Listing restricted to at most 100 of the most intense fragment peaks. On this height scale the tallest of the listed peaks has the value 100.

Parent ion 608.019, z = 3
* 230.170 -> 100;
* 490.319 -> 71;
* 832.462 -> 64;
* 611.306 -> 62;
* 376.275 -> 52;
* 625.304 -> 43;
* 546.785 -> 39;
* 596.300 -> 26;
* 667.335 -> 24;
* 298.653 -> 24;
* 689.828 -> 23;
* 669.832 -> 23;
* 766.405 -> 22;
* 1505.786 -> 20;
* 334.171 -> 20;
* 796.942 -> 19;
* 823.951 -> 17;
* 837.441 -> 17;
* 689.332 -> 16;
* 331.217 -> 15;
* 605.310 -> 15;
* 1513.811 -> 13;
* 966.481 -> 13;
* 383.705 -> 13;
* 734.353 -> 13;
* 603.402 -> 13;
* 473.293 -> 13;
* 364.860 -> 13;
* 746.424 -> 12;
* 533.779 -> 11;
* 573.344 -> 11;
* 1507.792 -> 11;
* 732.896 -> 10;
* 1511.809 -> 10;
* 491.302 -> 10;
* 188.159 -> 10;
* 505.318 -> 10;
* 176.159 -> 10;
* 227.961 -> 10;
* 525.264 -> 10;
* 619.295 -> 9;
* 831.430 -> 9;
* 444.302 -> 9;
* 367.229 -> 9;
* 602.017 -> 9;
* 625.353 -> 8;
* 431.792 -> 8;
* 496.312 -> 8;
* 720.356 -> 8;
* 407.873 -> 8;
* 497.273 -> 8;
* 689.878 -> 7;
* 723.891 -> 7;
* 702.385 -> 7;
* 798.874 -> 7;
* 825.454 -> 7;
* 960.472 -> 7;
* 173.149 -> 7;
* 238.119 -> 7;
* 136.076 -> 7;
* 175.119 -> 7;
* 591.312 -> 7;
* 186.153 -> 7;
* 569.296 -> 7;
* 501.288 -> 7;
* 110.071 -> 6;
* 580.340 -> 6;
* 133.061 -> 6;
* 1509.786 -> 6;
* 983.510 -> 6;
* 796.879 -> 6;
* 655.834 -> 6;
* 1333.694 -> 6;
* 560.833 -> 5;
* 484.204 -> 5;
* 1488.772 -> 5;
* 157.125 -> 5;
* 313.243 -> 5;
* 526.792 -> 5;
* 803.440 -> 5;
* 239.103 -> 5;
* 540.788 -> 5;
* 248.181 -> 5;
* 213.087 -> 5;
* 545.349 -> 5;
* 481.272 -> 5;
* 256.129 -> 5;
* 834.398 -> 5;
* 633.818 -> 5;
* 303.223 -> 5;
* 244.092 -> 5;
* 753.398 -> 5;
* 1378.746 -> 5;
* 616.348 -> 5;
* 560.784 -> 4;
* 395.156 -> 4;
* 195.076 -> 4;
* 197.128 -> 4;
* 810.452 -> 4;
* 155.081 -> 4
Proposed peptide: [+229.1629]-TLEEEEK[+229.1629]EK[+229.1629]
Est. probability: 0.99
Next best: none in contention
Chemical formula: C71[13C]12H139N14[15N]3O27 | Observed mass: 1821.035 Da | Cleavage: one end was not made by the enzyme | Order not fixed by the main ion series: none
Peak annotations:
376.275	y1 +K[+229.1629]
505.318	y2 +E
431.792	y3^2+ +K[+229.1629]
496.312	y4^2+ +E
560.833	y5^2+ +E
625.353	y6^2+ +E
1378.746	y7 +E
689.878	y7^2+
746.424	y8^2+ +L
331.217	b1 +[+229.1629]-T
444.302	b2 +L
573.344	b3 +E
702.385	b4 +E
831.430	b5 +E
960.472	b6 +E
723.891	b8^2+ +K[+229.1629]E
616.348	y6-18^2+
303.223	a1
545.349	a3
803.440	a5
602.017	p-18^3+
230.170	cleaved tag

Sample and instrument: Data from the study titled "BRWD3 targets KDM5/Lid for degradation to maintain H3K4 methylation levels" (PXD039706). The sample derives from Drosophila melanogaster. Sample details: material: embryos; time: 18-24 h after egg laying; extract: anti-HA immunoprecipitation; mixed conditions: BRWD3-HA IP and Oregon-R control IP, 3 replicates each. The peptides come from proteins digested with trypsin. Instrument = Orbitrap Fusion; fragmentation = HCD.